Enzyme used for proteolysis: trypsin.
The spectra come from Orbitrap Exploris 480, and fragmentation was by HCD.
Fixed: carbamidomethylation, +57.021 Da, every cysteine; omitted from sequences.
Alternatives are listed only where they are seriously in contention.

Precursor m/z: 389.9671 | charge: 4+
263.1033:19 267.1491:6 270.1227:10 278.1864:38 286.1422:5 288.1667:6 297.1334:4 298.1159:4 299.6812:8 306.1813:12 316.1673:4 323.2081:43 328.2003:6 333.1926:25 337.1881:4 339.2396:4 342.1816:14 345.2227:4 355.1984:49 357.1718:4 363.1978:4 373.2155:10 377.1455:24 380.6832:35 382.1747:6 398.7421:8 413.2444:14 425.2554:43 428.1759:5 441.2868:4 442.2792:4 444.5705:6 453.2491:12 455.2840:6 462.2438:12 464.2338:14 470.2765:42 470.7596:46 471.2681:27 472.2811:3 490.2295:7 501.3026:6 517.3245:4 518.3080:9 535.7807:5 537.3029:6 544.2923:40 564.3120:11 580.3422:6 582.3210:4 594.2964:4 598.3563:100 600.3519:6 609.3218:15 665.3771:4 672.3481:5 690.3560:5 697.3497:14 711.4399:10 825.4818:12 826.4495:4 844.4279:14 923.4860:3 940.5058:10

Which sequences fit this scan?
1) KPPFFDNLPKEPK: 0.99

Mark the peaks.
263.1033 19 internal FD
267.1491 6 ?
270.1227 10 ?
278.1864 38 ?
286.1422 5 ?
288.1667 6 ?
297.1334 4 ?
298.1159 4 ?
299.6812 8 y5^2
306.1813 12 b3-NH3
316.1673 4 ?
323.2081 43 b3
328.2003 6 ?
333.1926 25 ?
337.1881 4 ?
339.2396 4 internal LPK
342.1816 14 internal PPF
345.2227 4 ?
355.1984 49 y3-H2O
357.1718 4 ?
363.1978 4 y9^3
373.2155 10 ?
377.1455 24 internal FDN
380.6832 35 ?
382.1747 6 ?
398.7421 8 ?
413.2444 14 y7^2
425.2554 43 ?
428.1759 5 ?
441.2868 4 ?
442.2792 4 a4
444.5705 6 y11^3
453.2491 12 b4-NH3
455.2840 6 ?
462.2438 12 y8-NH3^2
464.2338 14 ?
470.2765 42 b4
470.7596 46 y8^2
471.2681 27 ?
472.2811 3 ?
490.2295 7 internal FDNL
501.3026 6 y4
517.3245 4 ?
518.3080 9 ?
535.7807 5 y9-NH3^2
537.3029 6 ?
544.2923 40 y9^2
564.3120 11 ?
580.3422 6 y5-H2O
582.3210 4 ?
594.2964 4 ?
598.3563 100 y5
600.3519 6 ?
609.3218 15 ?
665.3771 4 ?
672.3481 5 ?
690.3560 5 ?
697.3497 14 ?
711.4399 10 y6
825.4818 12 y7
826.4495 4 ?
844.4279 14 ?
923.4860 3 y8-NH3
940.5058 10 y8

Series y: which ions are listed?
y4, y5, y6, y7, y8, y9 and y11.